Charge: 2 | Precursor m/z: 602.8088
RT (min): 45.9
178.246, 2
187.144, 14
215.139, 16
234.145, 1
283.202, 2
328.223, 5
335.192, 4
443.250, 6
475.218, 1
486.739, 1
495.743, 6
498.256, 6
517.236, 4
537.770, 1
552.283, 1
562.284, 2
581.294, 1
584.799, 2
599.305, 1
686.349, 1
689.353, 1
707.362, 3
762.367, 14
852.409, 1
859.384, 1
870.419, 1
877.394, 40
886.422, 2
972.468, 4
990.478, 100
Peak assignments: 234.145 y(2) +SK, 335.192 y(3) +T, 498.256 y(4) +Y, 599.305 y(5) +T, 762.367 y(6) +Y, 877.394 y(7) +D, 990.478 y(8) +L, 495.743 y(8)^2, 552.283 y(9)^2 +L, 215.139 b(2) +TL, 328.223 b(3) +L, 443.250 b(4) +D, 707.362 b(6) +YT, 870.419 b(7) +Y, 581.294 y(5)-H2O, 859.384 y(7)-H2O, 972.468 y(8)-H2O, 486.739 y(8)-H2O^2, 689.353 b(6)-H2O, 852.409 b(7)-H2O, 187.144 a(2)
Putative peptide: TLLDYTYTSK
Assignment confidence: confident, 99%
Modifications: none
Molecular formula: C55H85N11O19
Theoretical neutral mass: 1203.6023 Da
Intensity explained: 93%
Observed mass: 1203.603 Da
Order not shown by the fragments: S9-K10

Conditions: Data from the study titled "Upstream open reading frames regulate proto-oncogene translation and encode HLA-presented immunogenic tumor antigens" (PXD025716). The analysed material came from Homo sapiens. Recorded for this sample: material: CD34-enriched hematopoietic progenitor cells from mobilized blood; clinical group: benign (no hematological malignancy); extract: HLA class I peptides (W6/32 immunoaffinity); method: nano-LC-MS/MS, Orbitrap Fusion Lumos, CID, positive. Note that the peptides were measured with no protease digestion. How were the ions fragmented? By CID.